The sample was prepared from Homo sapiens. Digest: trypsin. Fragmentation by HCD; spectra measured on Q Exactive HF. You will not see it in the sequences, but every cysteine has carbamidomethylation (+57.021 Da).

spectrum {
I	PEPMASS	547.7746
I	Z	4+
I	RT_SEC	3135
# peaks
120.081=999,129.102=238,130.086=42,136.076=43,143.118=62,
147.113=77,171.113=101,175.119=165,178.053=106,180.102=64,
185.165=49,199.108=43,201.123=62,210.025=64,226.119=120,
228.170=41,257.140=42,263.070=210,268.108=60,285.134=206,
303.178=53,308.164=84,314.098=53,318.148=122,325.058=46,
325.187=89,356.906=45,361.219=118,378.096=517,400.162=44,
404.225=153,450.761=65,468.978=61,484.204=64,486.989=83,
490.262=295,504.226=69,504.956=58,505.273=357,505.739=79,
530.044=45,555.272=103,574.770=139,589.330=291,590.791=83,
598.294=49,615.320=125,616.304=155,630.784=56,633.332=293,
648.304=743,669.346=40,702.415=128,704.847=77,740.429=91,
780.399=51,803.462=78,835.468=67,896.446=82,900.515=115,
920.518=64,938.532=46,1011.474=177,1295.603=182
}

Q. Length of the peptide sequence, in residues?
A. 18 amino acid residues.

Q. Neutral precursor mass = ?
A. The value is 2187.069 Da, the product of (m/z − 1.00728) and 4.

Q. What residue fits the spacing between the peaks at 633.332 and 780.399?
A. Delta = 147.067; match: phenylalanine (F) (residue mass 147.068).

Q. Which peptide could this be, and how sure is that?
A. FHDLRPDEVADLFQTTQR, probability 0.99

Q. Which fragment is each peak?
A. 175.119 [y1+], 303.178 [y2+], 404.225 [y3+], 505.273 [y4+], 633.332 [y5+], 780.399 [y6+], 285.134 [b2+], 400.162 [b3+], 669.346 [b5+], 505.739 [b8++], 555.272 [b9++], 590.791 [b10++], 1295.603 [b11+], 648.304 [b11++], 704.847 [b12++], 615.320 [y5-H2O+], 616.304 [y5-NH3+], 308.164 [y5-H2O++], 257.140 [a2+], 143.118 [VA-CO internal], 171.113 [VA internal], 120.081 [imm. F]

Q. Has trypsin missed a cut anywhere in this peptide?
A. Count: 0.

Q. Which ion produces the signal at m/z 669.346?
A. m/z 669.346 is identified as b5+, representing the first 5 residues (FHDLR), charge 1+.

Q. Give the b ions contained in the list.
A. b2, b3, b5, b8, b9, b10, b11 and b12.

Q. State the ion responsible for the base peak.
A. The signal at m/z 120.081 corresponds to imm. F, namely the immonium ion of phenylalanine.